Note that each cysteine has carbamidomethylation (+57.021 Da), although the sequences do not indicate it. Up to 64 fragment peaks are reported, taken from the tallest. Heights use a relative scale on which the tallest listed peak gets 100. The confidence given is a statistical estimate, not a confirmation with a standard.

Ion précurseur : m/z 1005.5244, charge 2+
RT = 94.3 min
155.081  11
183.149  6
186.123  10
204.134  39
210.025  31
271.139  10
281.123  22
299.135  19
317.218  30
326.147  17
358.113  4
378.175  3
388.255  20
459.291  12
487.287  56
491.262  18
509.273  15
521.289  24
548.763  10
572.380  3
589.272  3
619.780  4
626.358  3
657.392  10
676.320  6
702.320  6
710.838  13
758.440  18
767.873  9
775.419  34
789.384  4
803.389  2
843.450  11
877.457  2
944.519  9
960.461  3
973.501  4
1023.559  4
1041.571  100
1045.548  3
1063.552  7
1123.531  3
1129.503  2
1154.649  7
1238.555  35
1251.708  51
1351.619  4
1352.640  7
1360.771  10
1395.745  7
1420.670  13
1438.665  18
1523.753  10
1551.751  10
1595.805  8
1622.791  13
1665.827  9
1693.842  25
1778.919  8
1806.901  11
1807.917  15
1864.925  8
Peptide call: (pyro)-QNVPNNPGRYDLSLAALGK
Est. probability: 0.99
Modified residues: cyclisation to pyroglutamate on the N-terminus
Share of listed intensity explained: 41%
Species: Salmo salar
Fragment annotation:
155.081  11 ?
183.149  6 ?
186.123  10 y2-H2O
204.134  39 y2
210.025  31 ?
271.139  10 ?
281.123  22 ?
299.135  19 ?
317.218  30 y3
326.147  17 internal-PNN
358.113  4 ?
378.175  3 ?
388.255  20 y4
459.291  12 y5
487.287  56 ?
491.262  18 ?
509.273  15 ?
521.289  24 ?
548.763  10 ?
572.380  3 y6
589.272  3 internal-PGRYD
619.780  4 b11++
626.358  3 ?
657.392  10 ?
676.320  6 b12++
702.320  6 ?
710.838  13 b13-H2O++
758.440  18 ?
767.873  9 b14-NH3++
775.419  34 ?
789.384  4 ?
803.389  2 b15-NH3++
843.450  11 y16++
877.457  2 ?
944.519  9 ?
960.461  3 b9
973.501  4 ?
1023.559  4 ?
1041.571  100 ?
1045.548  3 ?
1063.552  7 ?
1123.531  3 b10
1129.503  2 ?
1154.649  7 ?
1238.555  35 b11
1251.708  51 ?
1351.619  4 b12
1352.640  7 ?
1360.771  10 y13
1395.745  7 ?
1420.670  13 b13-H2O
1438.665  18 b13
1523.753  10 a14
1551.751  10 b14
1595.805  8 ?
1622.791  13 b15
1665.827  9 a16
1693.842  25 b16
1778.919  8 a17
1806.901  11 b17
1807.917  15 b17 iso1
1864.925  8 ?

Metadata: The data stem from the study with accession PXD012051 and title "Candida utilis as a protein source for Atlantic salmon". Sample organism: Salmo salar. Plasma diluted to 40 µg protein, in-solution trypsin digestion, ZipTip C18 cleanup; nanoLC on 50 cm Acclaim PepMap C18 coupled to Q Exactive, DDA top-10 HCD, label-free MS1 quantification with MaxQuant. Recorded for this sample: material: blood plasma. Cleavage enzyme: trypsin. Instrument used: Q Exactive.